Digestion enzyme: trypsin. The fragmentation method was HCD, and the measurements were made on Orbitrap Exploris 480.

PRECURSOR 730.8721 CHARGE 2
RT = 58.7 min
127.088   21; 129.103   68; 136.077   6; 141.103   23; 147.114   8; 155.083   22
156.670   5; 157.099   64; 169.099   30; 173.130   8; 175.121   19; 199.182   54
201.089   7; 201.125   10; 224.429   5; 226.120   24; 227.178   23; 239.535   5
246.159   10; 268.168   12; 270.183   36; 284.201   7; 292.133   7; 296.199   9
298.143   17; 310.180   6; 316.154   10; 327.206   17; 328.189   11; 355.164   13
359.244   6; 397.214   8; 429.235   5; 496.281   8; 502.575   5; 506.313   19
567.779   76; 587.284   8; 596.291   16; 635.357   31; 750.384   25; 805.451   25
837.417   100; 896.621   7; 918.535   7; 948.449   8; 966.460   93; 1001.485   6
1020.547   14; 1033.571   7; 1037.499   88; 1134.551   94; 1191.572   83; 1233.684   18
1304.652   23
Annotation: y7 at 837.417, y10 at 1134.551, y8 at 966.460, y9 at 1037.499, y11 at 1191.572, y10^2+ at 567.779, a1 at 129.103, b1 at 157.099, b2 at 270.183, y5 at 635.357, int(PA) at 169.099, y6 at 750.384, int(GPA) at 226.120, int(PA-CO) at 141.103, y12 at 1304.652, int(GP) at 155.083, int(GP-CO) at 127.088, y1 at 175.121, y4 at 506.313, int(PAE) at 298.143, b3 at 327.206, y11^2+ at 596.291, int(GPAE) at 355.164, int(LGP) at 268.168, y2 at 246.159, y8-H2O at 948.449, y11-H2O^2+ at 587.284, int(AE) at 201.089, y3 at 359.244
Leading candidate: [Carbamyl]-ILGPAESDEFLAR
Confidence in the match: 85%
Formula: C64H101N17O22
Calculated mass: 1459.7307 Da
Backbone bonds with an ion: 12 of 12
Neutral mass: 1459.730 Da